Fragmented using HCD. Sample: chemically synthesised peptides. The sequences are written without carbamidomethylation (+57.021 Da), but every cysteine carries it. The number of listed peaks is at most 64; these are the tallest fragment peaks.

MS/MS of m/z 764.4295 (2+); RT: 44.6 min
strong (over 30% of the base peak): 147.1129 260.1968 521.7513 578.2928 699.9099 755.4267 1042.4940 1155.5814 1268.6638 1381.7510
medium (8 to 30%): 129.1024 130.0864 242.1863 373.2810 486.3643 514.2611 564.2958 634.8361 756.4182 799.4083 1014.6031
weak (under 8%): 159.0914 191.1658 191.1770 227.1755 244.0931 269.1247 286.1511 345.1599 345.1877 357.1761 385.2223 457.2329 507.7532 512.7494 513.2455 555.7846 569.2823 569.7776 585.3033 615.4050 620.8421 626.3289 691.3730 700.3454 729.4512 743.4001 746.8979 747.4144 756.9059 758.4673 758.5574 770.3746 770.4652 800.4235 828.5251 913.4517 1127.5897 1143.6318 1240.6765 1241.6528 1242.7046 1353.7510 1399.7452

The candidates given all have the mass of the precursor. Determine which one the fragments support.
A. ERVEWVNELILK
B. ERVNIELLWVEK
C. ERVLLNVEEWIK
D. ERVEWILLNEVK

Result: A, ERVEWVNELILK. b and y ions matched in the spectrum: 26 for A, 8 for B, 11 for C and 12 for D.

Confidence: very high
Marked peaks: 129.1024 y1-H2O+ | 130.0864 y1-NH3+ | 147.1129 y1+ | 159.0914 imm. W | 227.1755 LI internal | 242.1863 y2-H2O+ | 244.0931 NE internal | 260.1968 y2+ | 269.1247 b2-NH3+ | 286.1511 b2+ | 357.1761 NEL internal | 373.2810 y3+ | 385.2223 b3+ | 457.2329 b7++ | 486.3643 y4+ | 512.7494 b8-H2O++ | 514.2611 b4+ | 521.7513 b8++ | 569.2823 b9-H2O++ | 569.7776 b9-NH3++ | 578.2928 b9++ | 615.4050 y5+ | 626.3289 b10-NH3++ | 634.8361 b10++ | 691.3730 b11++ | 699.9099 y11++ | 700.3454 b5+ | 729.4512 y6+ | 755.4267 precursor-H2O++ | 799.4083 b6+ | 828.5251 y7+ | 913.4517 b7+ | 1014.6031 y8+ | 1042.4940 b8+ | 1127.5897 a9+ | 1143.6318 y9+ | 1155.5814 b9+ | 1240.6765 a10+ | 1242.7046 y10+ | 1268.6638 b10+ | 1353.7510 a11+ | 1381.7510 b11+